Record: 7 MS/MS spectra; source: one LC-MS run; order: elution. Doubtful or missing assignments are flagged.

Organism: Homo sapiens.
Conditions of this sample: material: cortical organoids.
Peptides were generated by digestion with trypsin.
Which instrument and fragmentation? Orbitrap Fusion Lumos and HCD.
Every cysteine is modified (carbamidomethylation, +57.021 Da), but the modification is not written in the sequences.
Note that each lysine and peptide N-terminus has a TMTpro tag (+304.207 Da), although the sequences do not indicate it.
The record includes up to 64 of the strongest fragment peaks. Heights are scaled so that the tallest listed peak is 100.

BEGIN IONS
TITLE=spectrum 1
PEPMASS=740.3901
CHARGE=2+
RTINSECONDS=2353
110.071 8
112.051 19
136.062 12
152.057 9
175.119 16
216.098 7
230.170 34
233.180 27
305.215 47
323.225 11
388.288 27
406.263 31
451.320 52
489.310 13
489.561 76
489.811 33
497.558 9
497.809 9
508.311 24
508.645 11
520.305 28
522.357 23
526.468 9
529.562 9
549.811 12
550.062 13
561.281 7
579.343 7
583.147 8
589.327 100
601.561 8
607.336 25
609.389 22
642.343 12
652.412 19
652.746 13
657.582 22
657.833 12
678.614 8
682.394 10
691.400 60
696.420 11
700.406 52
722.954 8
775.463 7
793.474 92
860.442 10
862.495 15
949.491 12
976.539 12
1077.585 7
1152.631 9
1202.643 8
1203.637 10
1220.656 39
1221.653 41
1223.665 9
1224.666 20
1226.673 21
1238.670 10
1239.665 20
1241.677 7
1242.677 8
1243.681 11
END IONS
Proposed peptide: TNS(ph)PSSAK (prob. 98%)
Monoisotopic mass: 1478.7627 Da
Explained intensity: 38%
Cleavages seen: 7 of 7
Annotated peaks:
305.22 → tag ion
406.26 → b(1)
451.32 → y(1)
520.31 → b(2)
522.36 → y(2)
589.33 → b(3)-98
609.39 → y(3)
691.40 → precursor-98^2
696.42 → y(4)
775.46 → y(5)-18
793.47 → y(5)
860.44 → b(6)-98
862.50 → y(6)-98
976.54 → y(7)-98

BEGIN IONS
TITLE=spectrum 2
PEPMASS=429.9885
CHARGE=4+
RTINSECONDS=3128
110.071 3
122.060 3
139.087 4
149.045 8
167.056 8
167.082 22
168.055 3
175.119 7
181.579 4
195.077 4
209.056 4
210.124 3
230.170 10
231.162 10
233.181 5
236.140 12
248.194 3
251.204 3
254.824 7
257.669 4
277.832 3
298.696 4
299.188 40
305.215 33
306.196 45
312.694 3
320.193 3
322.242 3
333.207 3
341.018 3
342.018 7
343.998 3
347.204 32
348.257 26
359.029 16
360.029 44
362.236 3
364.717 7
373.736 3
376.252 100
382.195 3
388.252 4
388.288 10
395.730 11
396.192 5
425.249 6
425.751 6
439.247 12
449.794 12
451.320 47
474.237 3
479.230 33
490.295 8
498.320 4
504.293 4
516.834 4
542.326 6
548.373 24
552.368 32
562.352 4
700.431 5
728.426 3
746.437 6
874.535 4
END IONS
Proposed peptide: RYS(ph)PSPPPK (prob. 99%)
Monoisotopic mass: 1715.9257 Da
Explained intensity: 28%
Cleavages seen: 5 of 8
Annotated peaks:
231.16 → b(1)^2
305.22 → tag ion
312.69 → b(2)^2
347.20 → b(3)-98^2
395.73 → b(4)-98^2
396.19 → b(3)^2
439.25 → b(5)-98^2
451.32 → y(1)
479.23 → b(5)-18^2
548.37 → y(2)

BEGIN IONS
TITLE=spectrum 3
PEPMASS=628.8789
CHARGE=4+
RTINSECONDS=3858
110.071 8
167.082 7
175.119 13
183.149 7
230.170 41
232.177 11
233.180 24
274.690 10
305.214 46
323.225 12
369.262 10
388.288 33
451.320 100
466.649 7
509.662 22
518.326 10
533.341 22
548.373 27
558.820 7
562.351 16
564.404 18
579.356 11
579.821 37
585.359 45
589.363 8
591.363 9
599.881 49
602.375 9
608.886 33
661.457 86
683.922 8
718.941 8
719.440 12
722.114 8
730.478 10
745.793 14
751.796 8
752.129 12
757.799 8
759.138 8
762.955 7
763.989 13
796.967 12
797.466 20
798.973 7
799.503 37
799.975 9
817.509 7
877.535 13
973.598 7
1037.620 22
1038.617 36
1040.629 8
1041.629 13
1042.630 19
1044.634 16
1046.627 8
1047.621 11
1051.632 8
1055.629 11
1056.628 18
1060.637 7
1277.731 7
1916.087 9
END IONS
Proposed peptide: KVKEEASS(ph)PLK (prob. 90%) / KVKEEAS(ph)SPLK (prob. 10%)
Monoisotopic mass: 2511.4820 Da
Explained intensity: 35%
Cleavages seen: 8 of 10
Annotated peaks, assuming the first:
305.21 → tag ion
369.26 → b(1)^2
451.32 → y(1)
466.65 → b(4)^3
509.66 → b(5)^3
533.34 → b(6)^3
562.35 → b(7)^3
564.40 → y(2)
661.46 → y(3)
730.48 → y(4)-98
763.99 → b(5)^2
799.50 → b(6)^2
817.51 → y(5)-98
877.54 → b(8)-98^2

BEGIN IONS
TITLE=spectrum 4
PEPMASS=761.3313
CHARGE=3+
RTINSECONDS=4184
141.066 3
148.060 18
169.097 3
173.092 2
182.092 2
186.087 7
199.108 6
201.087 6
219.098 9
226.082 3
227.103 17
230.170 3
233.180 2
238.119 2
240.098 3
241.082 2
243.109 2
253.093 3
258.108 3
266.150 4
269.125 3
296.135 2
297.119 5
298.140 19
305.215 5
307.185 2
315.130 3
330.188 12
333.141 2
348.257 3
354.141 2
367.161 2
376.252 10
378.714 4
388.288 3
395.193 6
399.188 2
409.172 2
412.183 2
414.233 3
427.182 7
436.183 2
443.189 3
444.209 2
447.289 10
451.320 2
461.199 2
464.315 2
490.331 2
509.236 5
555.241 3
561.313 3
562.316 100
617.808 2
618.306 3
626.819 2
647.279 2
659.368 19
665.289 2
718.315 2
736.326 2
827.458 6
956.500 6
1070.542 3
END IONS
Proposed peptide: AADPPAENSS(ph)APEAEQGGAE (prob. 55%) / AADPPAENS(ph)SAPEAEQGGAE (prob. 40%)
Annotated peaks, assuming the first:
148.06 → y(1)
169.10 → internal-PA
186.09 → internal-QG
199.11 → internal-PE-28
201.09 → y(2)-18
219.10 → y(2)
227.10 → internal-PE
243.11 → internal-QGG
258.11 → y(3)-18
266.15 → internal-PPA
298.14 → internal-PAE
305.22 → tag ion
315.13 → y(4)-18
333.14 → y(4)
348.26 → a(1)
376.25 → b(1)
395.19 → internal-PPAE
412.18 → internal-PAEN
427.18 → internal-PEAE
443.19 → y(5)-18
447.29 → b(2)
461.20 → y(5)
509.24 → internal-PPAEN
555.24 → internal-PEAEQ
562.32 → b(3)
659.37 → b(4)
827.46 → b(6)
956.50 → b(7)
1070.54 → b(8)

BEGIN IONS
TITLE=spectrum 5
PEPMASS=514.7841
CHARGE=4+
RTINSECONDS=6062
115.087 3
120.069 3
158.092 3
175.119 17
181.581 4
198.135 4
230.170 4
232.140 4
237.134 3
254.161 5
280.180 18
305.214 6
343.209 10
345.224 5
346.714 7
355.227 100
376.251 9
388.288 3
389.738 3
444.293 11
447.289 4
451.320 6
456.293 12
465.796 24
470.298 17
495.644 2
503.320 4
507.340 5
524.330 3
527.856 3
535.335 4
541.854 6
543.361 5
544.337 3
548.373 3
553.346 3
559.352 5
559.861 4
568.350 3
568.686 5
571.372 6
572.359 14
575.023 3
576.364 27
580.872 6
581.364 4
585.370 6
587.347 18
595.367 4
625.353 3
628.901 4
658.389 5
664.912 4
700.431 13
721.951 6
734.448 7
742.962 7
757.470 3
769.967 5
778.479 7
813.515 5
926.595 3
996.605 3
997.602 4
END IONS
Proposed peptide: AAS(ph)ALLLRS(ph)PRLPAR (prob. 99%)
Monoisotopic mass: 2055.1080 Da
Explained intensity: 47%
Cleavages seen: 6 of 14
Annotated peaks:
158.09 → y(1)-17
175.12 → y(1)
254.16 → internal-PR
305.21 → tag ion
343.21 → y(3)
346.71 → y(6)-17^2
355.23 → y(6)^2
376.25 → b(1)
389.74 → y(7)-98^2
447.29 → b(2)
456.29 → y(4)
524.33 → y(9)-98^2
535.34 → internal-PRLPA
541.85 → b(8)-98^2
580.87 → y(10)-98^2
587.35 → b(4)-98
595.37 → y(5)-17
625.35 → b(9)-98^2
700.43 → b(5)-98
813.52 → b(6)-98
926.60 → b(7)-98

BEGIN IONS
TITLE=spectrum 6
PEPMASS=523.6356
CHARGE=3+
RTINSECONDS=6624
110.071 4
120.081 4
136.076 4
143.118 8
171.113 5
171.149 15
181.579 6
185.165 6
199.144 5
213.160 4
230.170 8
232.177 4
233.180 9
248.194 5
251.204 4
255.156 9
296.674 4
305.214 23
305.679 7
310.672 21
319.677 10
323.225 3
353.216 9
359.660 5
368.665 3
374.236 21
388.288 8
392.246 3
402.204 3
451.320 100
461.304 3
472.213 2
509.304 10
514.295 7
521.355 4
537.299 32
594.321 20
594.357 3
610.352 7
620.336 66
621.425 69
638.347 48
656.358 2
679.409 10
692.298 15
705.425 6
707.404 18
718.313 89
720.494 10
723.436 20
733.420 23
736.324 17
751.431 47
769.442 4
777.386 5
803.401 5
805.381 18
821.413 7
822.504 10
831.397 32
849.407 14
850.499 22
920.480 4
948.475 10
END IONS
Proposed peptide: S(ph)YTLVVAK (prob. 99%)
Monoisotopic mass: 1567.8872 Da
Explained intensity: 59%
Cleavages seen: 5 of 7
Annotated peaks:
136.08 → Y immonium
143.12 → internal-VA-28
171.11 → internal-VA
171.15 → internal-VV-28
185.17 → internal-LV-28
199.14 → internal-VV
213.16 → internal-LV
305.21 → tag ion
451.32 → y(1)
472.21 → b(1)
537.30 → b(2)-98
621.43 → y(3)
638.35 → b(3)-98
718.31 → b(3)-18
720.49 → y(4)
736.32 → b(3)
751.43 → b(4)-98
821.41 → a(4)
831.40 → b(4)-18
849.41 → b(4)
850.50 → b(5)-98
920.48 → a(5)
948.48 → b(5)

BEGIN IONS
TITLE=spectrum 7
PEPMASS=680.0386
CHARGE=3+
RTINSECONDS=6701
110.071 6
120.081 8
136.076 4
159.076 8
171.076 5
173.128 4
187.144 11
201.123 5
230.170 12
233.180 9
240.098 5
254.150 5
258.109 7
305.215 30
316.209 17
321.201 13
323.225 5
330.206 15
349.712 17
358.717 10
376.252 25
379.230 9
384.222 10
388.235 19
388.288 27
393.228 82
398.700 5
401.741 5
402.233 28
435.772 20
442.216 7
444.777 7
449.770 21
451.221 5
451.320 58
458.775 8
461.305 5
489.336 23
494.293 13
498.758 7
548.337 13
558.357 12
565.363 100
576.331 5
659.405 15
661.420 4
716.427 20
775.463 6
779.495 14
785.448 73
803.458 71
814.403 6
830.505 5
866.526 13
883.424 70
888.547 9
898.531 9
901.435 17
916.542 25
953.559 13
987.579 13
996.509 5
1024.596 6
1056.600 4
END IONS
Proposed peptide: AIS(ph)TGSLASSTLNK (prob. 95%) / AIST(ph)GSLASSTLNK (prob. 5%)
Monoisotopic mass: 2037.1004 Da
Explained intensity: 51%
Cleavages seen: 10 of 13
Annotated peaks, assuming the first:
159.08 → internal-TG
173.13 → internal-SL-28
201.12 → internal-SL
305.22 → tag ion
376.25 → b(1)
451.32 → y(1)
489.34 → b(2)
548.34 → y(2)-17
558.36 → b(3)-98
565.36 → y(2)
659.41 → b(4)-98
661.42 → y(3)-17
716.43 → b(5)-98
779.50 → y(4)
803.46 → b(6)-98
814.40 → b(5)
866.53 → y(5)
883.42 → b(6)-18
901.44 → b(6)
916.54 → b(7)-98
953.56 → y(6)
987.58 → b(8)-98
996.51 → b(7)-18
1024.60 → y(7)